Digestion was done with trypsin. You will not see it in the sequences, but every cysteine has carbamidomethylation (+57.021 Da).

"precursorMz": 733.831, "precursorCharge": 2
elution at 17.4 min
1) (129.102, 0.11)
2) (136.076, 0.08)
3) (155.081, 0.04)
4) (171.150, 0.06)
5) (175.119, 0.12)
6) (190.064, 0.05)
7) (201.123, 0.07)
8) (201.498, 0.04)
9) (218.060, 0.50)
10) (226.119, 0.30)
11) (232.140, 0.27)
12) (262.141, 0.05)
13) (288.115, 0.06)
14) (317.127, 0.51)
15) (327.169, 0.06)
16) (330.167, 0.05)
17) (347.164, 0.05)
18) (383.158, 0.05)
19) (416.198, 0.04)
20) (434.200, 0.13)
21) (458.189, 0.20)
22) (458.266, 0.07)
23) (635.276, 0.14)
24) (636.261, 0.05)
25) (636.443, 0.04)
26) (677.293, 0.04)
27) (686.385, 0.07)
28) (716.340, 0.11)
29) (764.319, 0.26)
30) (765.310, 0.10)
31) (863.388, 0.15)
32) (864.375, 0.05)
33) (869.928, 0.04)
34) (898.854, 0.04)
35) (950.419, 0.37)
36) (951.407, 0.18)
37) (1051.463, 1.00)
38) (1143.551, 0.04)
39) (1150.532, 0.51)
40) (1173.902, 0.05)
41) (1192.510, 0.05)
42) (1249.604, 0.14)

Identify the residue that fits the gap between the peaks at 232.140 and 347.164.
Between the peaks lies a gap of 115.024, matching asparagine (N) with deamidation, for which the residue mass is 115.027.

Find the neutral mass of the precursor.
M = (m/z − 1.00728) × 2 = 1465.647 Da.

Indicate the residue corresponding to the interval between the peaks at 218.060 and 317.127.
It works out to 99.067, which fits valine (V) (residue mass 99.068).

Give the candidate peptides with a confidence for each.
  GCVVTSVESNSN[Deamidated]GR (0.98)

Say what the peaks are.
- y10, 1051.463
- b3, 317.127
- y11, 1150.532
- b2, 218.060
- y9, 950.419
- y2, 232.140
- y7, 764.319
- y8, 863.388
- y6, 635.276
- y12, 1249.604
- y4, 434.200
- y1, 175.119
- internal VT, 201.123
- a2, 190.064
- y3, 347.164
- b4, 416.198

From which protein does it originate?
Pleckstrin (PLEK, P08567), residues 294 to 307.